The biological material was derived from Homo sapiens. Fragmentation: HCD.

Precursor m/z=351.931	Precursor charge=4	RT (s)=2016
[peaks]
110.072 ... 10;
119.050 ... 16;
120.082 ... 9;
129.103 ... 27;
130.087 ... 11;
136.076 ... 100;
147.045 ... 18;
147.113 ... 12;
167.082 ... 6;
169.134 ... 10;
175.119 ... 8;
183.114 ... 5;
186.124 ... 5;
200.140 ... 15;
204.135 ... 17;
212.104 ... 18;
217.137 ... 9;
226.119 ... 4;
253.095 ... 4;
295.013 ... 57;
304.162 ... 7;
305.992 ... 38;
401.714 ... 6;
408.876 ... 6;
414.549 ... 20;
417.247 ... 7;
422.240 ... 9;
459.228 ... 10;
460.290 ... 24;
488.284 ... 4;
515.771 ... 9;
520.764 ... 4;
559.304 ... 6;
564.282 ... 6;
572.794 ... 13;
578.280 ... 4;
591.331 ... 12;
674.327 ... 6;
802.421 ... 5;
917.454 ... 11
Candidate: YPNIDKDHAFGK (confidence 99%)
PTMs: none; Chemical formula: C64H93N17O19; Protein match: Signal transducer and activator of transcription 1-alpha/beta (STAT1, P42224); Location: 668-679; Species: Homo sapiens; Neutral mass: 1403.695 Da; Residues the ladder does not order: A9-F10
Peak labels:
H immonium 110.072
F immonium 120.082
y1-H2O 129.103
y1-NH3 130.087
Y immonium 136.076
y1 147.113
y2-H2O 186.124
y2 204.135
internal PN 212.104
internal DH 253.095
y7++ 401.714
y11+++ 414.549
y4 422.240
y8++ 459.228
y9++ 515.771
y5 559.304
y10-NH3++ 564.282
y10++ 572.794
y6 674.327
y7 802.421
y8 917.454